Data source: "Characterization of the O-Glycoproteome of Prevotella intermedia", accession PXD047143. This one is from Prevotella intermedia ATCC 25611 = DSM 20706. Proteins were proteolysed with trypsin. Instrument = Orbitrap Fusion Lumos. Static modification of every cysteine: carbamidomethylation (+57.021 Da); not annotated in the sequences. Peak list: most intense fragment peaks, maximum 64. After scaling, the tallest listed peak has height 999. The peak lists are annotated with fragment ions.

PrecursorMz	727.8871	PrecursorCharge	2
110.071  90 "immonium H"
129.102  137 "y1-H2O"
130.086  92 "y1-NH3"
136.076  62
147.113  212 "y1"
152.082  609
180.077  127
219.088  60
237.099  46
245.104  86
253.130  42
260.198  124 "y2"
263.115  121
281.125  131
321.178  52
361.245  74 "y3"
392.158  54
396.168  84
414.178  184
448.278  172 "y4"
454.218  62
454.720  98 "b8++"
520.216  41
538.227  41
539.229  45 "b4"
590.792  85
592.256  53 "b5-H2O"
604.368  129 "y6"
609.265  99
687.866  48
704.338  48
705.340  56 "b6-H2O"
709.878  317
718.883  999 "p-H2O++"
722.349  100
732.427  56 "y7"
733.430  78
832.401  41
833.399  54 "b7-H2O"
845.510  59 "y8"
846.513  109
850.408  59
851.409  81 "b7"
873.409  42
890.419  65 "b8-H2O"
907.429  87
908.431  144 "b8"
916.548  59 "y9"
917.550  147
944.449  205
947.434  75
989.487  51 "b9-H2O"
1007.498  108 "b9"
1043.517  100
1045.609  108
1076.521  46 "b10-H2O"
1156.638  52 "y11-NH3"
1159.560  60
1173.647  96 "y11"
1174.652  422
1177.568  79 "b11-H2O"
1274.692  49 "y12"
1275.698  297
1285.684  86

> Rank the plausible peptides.
(carb)-HTEQALQGVSTLK [fairly confident]

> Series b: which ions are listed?
b4, b7, b8 and b9.